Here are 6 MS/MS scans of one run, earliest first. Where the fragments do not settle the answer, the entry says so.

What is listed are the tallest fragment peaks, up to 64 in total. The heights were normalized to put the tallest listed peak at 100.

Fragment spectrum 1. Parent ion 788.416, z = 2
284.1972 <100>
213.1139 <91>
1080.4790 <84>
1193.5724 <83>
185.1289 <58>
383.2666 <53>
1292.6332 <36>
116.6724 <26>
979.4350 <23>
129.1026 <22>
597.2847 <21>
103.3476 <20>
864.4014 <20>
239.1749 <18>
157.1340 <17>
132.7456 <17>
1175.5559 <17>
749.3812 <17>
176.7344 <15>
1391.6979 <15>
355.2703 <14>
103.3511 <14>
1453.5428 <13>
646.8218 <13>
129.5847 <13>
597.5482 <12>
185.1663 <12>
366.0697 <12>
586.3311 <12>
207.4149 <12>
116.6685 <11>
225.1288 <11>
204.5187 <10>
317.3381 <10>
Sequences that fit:
1) ALVVITDN(deam)NSGTDKK (0.98)
Share of listed intensity explained: 64%
Species: Stylophora pistillata
Assigned peaks: 749.3812 [y7]; 864.4014 [y8 +N(deam)]; 979.4350 [y9 +D]; 1080.4790 [y10 +T]; 1193.5724 [y11 +I]; 597.2847 [y11^2]; 1292.6332 [y12 +V]; 646.8218 [y12^2]; 1391.6979 [y13 +V]; 185.1289 [b2 +AL]; 284.1972 [b3 +V]; 383.2666 [b4 +V]; 129.1026 [y1-H2O]; 1175.5559 [y11-H2O]; 157.1340 [a2]; 355.2703 [a4]

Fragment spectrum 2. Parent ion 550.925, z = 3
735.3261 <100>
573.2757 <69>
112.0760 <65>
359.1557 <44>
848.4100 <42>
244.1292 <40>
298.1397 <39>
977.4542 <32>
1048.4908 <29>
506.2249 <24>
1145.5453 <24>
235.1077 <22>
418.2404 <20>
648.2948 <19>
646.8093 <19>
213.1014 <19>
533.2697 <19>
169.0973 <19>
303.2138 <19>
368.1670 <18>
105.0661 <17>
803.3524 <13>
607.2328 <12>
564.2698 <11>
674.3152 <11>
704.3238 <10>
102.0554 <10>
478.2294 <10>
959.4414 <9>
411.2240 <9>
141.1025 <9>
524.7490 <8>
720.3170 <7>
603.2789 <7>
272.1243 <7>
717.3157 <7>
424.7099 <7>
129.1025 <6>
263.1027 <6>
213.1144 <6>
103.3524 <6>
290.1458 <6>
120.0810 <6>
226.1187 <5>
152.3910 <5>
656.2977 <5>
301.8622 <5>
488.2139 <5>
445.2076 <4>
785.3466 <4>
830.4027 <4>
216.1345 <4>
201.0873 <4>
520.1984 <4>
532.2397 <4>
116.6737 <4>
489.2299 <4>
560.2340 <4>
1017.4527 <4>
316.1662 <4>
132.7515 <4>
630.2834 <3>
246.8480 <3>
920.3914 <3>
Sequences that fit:
1) (fo)-SKDFPAEISDDDRK (0.85)
2) something unlisted (0.15)
Share of listed intensity explained: 81%
Species: Stylophora pistillata
Assigned peaks: 303.2138 [y2 +RK]; 418.2404 [y3 +D]; 533.2697 [y4 +D]; 648.2948 [y5 +D]; 735.3261 [y6 +S]; 368.1670 [y6^2]; 848.4100 [y7 +I]; 424.7099 [y7^2]; 977.4542 [y8 +E]; 489.2299 [y8^2]; 1048.4908 [y9 +A]; 524.7490 [y9^2]; 1145.5453 [y10 +P]; 573.2757 [y10^2]; 646.8093 [y11^2 +F]; 704.3238 [y12^2 +D]; 244.1292 [b2 +(fo)-SK]; 359.1557 [b3 +D]; 506.2249 [b4 +F]; 603.2789 [b5 +P]; 674.3152 [b6 +A]; 803.3524 [b7 +E]; 129.1025 [y1-H2O]; 630.2834 [y5-H2O]; 717.3157 [y6-H2O]; 830.4027 [y7-H2O]; 959.4414 [y8-H2O]; 564.2698 [y10-H2O^2]; 226.1187 [b2-H2O]; 488.2139 [b4-H2O]; 656.2977 [b6-H2O]; 785.3466 [b7-H2O]; 216.1345 [a2]; 478.2294 [a4]; 141.1025 [internal PA-CO]; 169.0973 [internal PA]; 201.0873 [internal AE]; 235.1077 [internal DF-CO]; 263.1027 [internal DF]; 298.1397 [internal PAE]; 316.1662 [internal FPA]; 411.2240 [internal PAEI]; 445.2076 [internal FPAE]; 102.0554 [Imm-E]; 120.0810 [Imm-F]

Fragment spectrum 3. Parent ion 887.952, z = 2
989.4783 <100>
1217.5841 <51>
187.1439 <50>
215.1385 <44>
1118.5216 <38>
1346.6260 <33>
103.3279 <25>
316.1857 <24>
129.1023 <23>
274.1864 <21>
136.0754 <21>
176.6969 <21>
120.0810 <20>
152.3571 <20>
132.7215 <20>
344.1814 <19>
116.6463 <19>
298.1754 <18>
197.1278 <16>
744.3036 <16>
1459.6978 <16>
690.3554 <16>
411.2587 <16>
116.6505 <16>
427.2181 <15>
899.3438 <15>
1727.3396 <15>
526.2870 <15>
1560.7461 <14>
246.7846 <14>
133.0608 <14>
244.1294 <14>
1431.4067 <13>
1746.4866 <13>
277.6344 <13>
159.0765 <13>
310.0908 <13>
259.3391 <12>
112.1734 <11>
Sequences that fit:
1) TITLEVEPSDSIEN(deam)VK (0.75)
2) something unlisted (0.25)
Assigned peaks: 690.3554 [y6]; 989.4783 [y9 +PSD]; 1118.5216 [y10 +E]; 1217.5841 [y11 +V]; 1346.6260 [y12 +E]; 1459.6978 [y13 +L]; 1560.7461 [y14 +T]; 215.1385 [b2 +TI]; 316.1857 [b3 +T]; 129.1023 [y1-H2O]; 344.1814 [y3-NH3]; 197.1278 [b2-H2O]; 298.1754 [b3-H2O]; 411.2587 [b4-H2O]; 187.1439 [a2]

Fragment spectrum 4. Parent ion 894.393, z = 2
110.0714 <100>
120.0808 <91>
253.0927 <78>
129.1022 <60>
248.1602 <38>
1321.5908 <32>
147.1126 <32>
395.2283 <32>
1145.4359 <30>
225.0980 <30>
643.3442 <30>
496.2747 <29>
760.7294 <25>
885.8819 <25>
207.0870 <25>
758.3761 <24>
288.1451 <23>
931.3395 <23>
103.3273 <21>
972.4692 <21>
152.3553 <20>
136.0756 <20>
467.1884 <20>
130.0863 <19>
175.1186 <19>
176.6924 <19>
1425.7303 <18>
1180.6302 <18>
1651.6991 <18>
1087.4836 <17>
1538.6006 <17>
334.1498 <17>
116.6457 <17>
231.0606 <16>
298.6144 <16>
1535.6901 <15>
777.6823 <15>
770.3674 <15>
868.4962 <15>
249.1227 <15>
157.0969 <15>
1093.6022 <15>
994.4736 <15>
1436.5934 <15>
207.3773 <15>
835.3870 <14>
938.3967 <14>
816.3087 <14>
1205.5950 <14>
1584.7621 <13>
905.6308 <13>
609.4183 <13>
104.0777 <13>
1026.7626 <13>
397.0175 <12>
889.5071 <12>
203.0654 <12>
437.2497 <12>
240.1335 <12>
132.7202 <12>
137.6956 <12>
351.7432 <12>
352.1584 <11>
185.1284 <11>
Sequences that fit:
1) HS(fo)VDSFDDVDFTFTK (0.65)
2) (fo)-HSVDSFDDVDFTFTK (0.25)
The site of the modification is ambiguous.
Assigned peaks for the leading candidate: 147.1126 [y1 +K]; 248.1602 [y2 +T]; 395.2283 [y3 +F]; 496.2747 [y4 +T]; 643.3442 [y5 +F]; 758.3761 [y6 +D]; 972.4692 [y8 +DV]; 1087.4836 [y9 +D]; 1321.5908 [y11 +SF]; 1535.6901 [y13 +VD]; 253.0927 [b2 +HS(fo)]; 352.1584 [b3 +V]; 467.1884 [b4 +D]; 816.3087 [b7 +SFD]; 931.3395 [b8 +D]; 1145.4359 [b10 +VD]; 129.1022 [y1-H2O]; 130.0863 [y1-NH3]; 334.1498 [b3-H2O]; 225.0980 [a2]; 885.8819 [precursor-NH3^2]; 203.0654 [internal DS]; 231.0606 [internal DD]; 249.1227 [internal FT]; 110.0714 [Imm-H]; 120.0808 [Imm-F]

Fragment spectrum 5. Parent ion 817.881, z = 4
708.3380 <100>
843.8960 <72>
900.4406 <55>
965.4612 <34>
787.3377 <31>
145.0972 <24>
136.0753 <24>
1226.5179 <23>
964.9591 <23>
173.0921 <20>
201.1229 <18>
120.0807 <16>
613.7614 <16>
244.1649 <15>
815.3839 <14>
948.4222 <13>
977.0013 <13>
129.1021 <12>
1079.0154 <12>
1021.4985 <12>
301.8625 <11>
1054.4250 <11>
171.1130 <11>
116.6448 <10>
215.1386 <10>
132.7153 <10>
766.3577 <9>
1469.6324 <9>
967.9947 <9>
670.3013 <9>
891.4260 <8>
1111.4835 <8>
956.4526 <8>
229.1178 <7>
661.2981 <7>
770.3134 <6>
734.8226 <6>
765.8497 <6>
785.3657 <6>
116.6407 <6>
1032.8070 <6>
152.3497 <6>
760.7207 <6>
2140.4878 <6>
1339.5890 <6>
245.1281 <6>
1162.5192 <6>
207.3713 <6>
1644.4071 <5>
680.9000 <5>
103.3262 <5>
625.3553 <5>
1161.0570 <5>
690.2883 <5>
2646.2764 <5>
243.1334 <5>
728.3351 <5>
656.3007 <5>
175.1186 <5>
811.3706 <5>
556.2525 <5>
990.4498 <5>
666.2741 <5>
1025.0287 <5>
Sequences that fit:
1) TAGTM(ox)HIGYYDLELGVDPERFVPPREC(cam)E picked at isotope +1 (0.95)
Share of listed intensity explained: 76%
Species: Stylophora pistillata
Assigned peaks: 690.2883 [y5]; 787.3377 [y6 +P]; 708.3380 [y11^2]; 765.8497 [y12^2 +D]; 815.3839 [y13^2 +V]; 843.8960 [y14^2 +G]; 900.4406 [y15^2 +L]; 964.9591 [y16^2 +E]; 1021.4985 [y17^2 +L]; 1079.0154 [y18^2 +D]; 173.0921 [b2 +TA]; 728.3351 [b7]; 785.3657 [b8 +G]; 948.4222 [b9 +Y]; 1111.4835 [b10 +Y]; 556.2525 [b10^2]; 1226.5179 [b11 +D]; 613.7614 [b11^2]; 1339.5890 [b12 +L]; 670.3013 [b12^2]; 734.8226 [b13^2 +E]; 770.3134 [y6-NH3]; 891.4260 [y15-H2O^2]; 956.4526 [y16-NH3^2]; 1162.5192 [b11-CH4SO]; 661.2981 [b12-H2O^2]; 145.0972 [a2]; 171.1130 [internal IG]; 201.1229 [internal DL-CO]; 215.1386 [internal LE-CO]; 229.1178 [internal DL]; 243.1334 [internal LE]; 120.0807 [Imm-F]; 136.0753 [Imm-Y]; 766.3577 [y12^2 13C]; 965.4612 [y16^2 13C]

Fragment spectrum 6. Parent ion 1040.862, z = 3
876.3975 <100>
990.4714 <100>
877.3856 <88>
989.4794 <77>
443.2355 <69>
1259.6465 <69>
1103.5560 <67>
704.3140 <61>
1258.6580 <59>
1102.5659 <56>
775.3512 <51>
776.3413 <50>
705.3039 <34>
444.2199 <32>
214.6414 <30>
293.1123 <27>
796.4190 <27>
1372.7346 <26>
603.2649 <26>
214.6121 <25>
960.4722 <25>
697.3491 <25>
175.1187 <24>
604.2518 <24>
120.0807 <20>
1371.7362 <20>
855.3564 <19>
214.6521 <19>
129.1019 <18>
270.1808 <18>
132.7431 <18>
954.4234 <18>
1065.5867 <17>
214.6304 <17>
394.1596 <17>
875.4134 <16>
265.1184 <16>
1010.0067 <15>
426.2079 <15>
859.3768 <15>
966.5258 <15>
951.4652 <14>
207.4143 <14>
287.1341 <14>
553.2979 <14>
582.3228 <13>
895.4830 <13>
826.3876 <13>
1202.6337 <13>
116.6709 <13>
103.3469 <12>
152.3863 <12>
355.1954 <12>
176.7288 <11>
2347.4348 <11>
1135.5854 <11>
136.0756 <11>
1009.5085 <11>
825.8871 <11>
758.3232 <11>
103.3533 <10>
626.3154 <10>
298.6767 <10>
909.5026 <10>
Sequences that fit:
1) YETFQN(deam)AVDKPDGLAVLGVLITATC(cam)PGNR (0.70)
2) YETFQ(deam)NAVDKPDGLAVLGVLITATC(cam)PGNR (0.30)
The site of the modification is ambiguous.
Species: Stylophora pistillata
Assigned peaks for the leading candidate: 175.1187 [y1 +R]; 443.2355 [y4 +PGN]; 603.2649 [y5 +C(cam)]; 704.3140 [y6 +T]; 775.3512 [y7 +A]; 876.3975 [y8 +T]; 989.4794 [y9 +I]; 1102.5659 [y10 +L]; 1258.6580 [y12 +GV]; 1371.7362 [y13 +L]; 293.1123 [b2 +YE]; 394.1596 [b3 +T]; 855.3564 [b7]; 954.4234 [b8 +V]; 825.8871 [b15^2]; 875.4134 [b16^2 +V]; 960.4722 [b18^2 +LG]; 1010.0067 [b19^2 +V]; 1259.6465 [b24^2]; 426.2079 [y4-NH3]; 758.3232 [y7-NH3]; 859.3768 [y8-NH3]; 951.4652 [b18-H2O^2]; 265.1184 [a2]; 270.1808 [internal VLG]; 553.2979 [internal PDGLAV]; 120.0807 [Imm-F]; 136.0756 [Imm-Y]; 826.3876 [b15^2 13C]; 1372.7346 [y13 13C]

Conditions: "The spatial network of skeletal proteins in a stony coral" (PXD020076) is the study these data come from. The origin of the sample is Stylophora pistillata. Sample conditions: material: skeleton (cleaned skeletal powder); treatment: BS3 cross-linking; extract: EDTA-soluble skeletal organic matrix. Digestion of the proteins employed trypsin. What were the spectra measured on? Q Exactive HF.